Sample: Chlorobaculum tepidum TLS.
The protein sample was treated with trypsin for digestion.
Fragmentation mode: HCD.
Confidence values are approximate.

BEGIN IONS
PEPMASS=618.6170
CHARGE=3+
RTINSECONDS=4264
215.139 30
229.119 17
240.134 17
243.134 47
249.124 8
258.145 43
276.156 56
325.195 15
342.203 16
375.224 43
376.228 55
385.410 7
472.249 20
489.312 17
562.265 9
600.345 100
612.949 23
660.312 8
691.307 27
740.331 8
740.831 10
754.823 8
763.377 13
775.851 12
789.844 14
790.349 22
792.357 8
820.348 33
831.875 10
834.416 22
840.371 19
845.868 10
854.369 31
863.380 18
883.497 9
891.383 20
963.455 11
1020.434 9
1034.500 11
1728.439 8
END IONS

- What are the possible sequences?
  EREFEEAEAMREAEK (confidence 99%)

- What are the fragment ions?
  276.16 is y(2), 763.38 is y(6), 834.42 is y(7), 963.46 is y(8), 1034.50 is y(9), 562.27 is b(4), 691.31 is b(5), 820.35 is b(6), 891.38 is b(7), 1020.43 is b(8), 789.84 is b(13)^2+, 854.37 is b(14)^2+, 258.15 is y(2)-18, 775.85 is y(13)-18^2+, 845.87 is b(14)-17^2+, 792.36 is a(6), 612.95 is precursor-17^3+, 790.35 is b(13)^2+ iso1

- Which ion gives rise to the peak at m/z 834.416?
  At m/z 834.416: y(7), corresponding to the last 7 residues (AMREAEK), charge 1+.

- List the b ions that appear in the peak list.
  b4, b5, b6, b7, b8, b13 and b14.